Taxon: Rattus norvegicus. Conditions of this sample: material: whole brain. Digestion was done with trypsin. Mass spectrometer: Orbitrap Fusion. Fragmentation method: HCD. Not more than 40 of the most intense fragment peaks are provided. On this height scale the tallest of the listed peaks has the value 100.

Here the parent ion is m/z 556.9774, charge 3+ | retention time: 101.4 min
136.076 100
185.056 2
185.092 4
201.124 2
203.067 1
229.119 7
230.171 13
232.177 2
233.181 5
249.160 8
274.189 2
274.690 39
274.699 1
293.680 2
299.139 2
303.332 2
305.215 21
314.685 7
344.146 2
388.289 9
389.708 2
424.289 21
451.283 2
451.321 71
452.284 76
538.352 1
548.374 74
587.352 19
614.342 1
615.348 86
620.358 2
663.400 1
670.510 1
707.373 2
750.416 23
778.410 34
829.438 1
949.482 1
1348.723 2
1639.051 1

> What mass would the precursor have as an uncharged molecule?
Subtract 1.00728 from the m/z and multiply the result by 3: 1667.910 Da.

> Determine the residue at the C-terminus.
The residue is lysine (K).

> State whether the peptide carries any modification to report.
Yes, this peptide has a TMTpro tag on the N-terminus and a TMTpro tag on K8.

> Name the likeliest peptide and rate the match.
[+304.2071]-FYYIDDPK[+304.2071]
Conf.: confident

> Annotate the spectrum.
136.076 → imm(Y)
615.348 → b2
452.284 → b1
548.374 → y2
451.321 → y1
274.690 → y2++
778.410 → b3
750.416 → a3
305.215 → whole tag
424.289 → a1
587.352 → a2
229.119 → internal ID
201.124 → internal ID-CO
344.146 → internal IDD
663.400 → y3

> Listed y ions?
y1, y2 and y3.